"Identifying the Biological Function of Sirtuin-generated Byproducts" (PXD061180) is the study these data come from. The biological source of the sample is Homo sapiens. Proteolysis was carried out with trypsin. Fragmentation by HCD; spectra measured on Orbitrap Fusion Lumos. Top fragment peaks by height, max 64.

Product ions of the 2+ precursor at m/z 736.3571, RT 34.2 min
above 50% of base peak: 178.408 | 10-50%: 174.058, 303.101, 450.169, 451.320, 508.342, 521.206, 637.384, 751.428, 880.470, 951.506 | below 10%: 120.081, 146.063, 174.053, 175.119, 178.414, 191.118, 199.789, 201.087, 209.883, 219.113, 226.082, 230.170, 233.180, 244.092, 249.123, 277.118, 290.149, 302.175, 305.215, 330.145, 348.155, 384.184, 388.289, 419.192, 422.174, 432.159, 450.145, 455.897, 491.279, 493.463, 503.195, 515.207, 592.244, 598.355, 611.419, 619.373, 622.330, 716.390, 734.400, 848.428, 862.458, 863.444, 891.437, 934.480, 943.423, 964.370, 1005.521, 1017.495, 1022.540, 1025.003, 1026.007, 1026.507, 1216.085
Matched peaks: 451.320 = y1, 508.342 = y2, 637.384 = y3, 751.428 = y4, 880.470 = y5, 951.506 = y6, 1022.540 = y7, 174.058 = b1, 303.101 = b2, 450.169 = b3, 521.206 = b4, 592.244 = b5, 964.370 = b8, 619.373 = y3-H2O, 734.400 = y4-NH3, 862.458 = y5-H2O, 863.444 = y5-NH3, 934.480 = y6-NH3, 1005.521 = y7-NH3, 432.159 = b3-H2O, 503.195 = b4-H2O, 146.063 = a1, 422.174 = a3, 191.118 = internal-FA-CO, 201.087 = internal-AE, 219.113 = internal-FA, 226.082 = internal-EN-H2O, 244.092 = internal-EN, 249.123 = internal-EF-CO, 277.118 = internal-EF, 290.149 = internal-FAA, 330.145 = internal-EFA-H2O, 348.155 = internal-EFA, 419.192 = internal-EFAA, 120.081 = imm F, 305.215 = whole tag
First choice: (+42.01)-MEFAAENEGK(+304.21) (prob. 0.99)
PTMs: acetylation on the N-terminus and a TMTpro tag on K10 | Mass error: +0.8 ppm | Matched intensity: 67% | Backbone bonds with an ion: 9 of 9 | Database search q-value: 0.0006 | Residues whose order the peaks leave open: none